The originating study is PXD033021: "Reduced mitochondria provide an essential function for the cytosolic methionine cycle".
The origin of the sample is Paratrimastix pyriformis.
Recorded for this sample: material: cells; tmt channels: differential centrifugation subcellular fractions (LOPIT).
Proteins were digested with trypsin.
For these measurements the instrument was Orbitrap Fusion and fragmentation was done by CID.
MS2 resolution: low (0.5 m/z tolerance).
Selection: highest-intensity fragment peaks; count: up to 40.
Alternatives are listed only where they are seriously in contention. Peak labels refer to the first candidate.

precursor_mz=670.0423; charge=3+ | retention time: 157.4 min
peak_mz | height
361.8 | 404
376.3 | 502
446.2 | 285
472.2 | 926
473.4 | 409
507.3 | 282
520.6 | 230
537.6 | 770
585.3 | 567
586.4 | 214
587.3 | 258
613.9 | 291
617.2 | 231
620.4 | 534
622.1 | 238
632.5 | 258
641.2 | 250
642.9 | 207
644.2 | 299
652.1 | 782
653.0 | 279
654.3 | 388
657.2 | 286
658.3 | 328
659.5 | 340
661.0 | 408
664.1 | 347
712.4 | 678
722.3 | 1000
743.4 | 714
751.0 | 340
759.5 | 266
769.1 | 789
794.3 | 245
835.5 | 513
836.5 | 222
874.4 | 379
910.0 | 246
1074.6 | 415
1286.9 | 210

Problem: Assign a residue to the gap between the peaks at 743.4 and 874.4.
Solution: Taking the difference yields 131.0, in agreement with methionine (M), residue mass 131.0.

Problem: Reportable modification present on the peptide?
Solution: Yes. Modification(s): a TMT 6/10/11-plex tag on the N-terminus.

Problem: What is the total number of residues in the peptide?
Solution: Length: 16 residues.

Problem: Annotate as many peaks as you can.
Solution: 361.8: y6++ | 472.2: y4 | 537.6: b8++ | 585.3: y5 | 586.4: y5 isotope | 587.3: b9++ | 644.2: b4 | 664.1: precursor-H2O+++ | 712.4: b11++ | 722.3: y6 | 743.4: b5 | 769.1: b12++ | 835.5: y7 | 836.5: y7 isotope | 874.4: b6 | 1074.6: b8

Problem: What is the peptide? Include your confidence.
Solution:
1. [TMT6plex]-TLAEVMAEVLHLPAER [very strong, 99%]

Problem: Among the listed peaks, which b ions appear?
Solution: b4, b5, b6, b8, b9, b11 and b12.

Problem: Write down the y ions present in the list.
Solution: y4, y5, y6 and y7.

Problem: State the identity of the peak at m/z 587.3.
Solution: Identity of m/z 587.3: b9++ - the first 9 residues (TLAEVMAEV), charge 2+.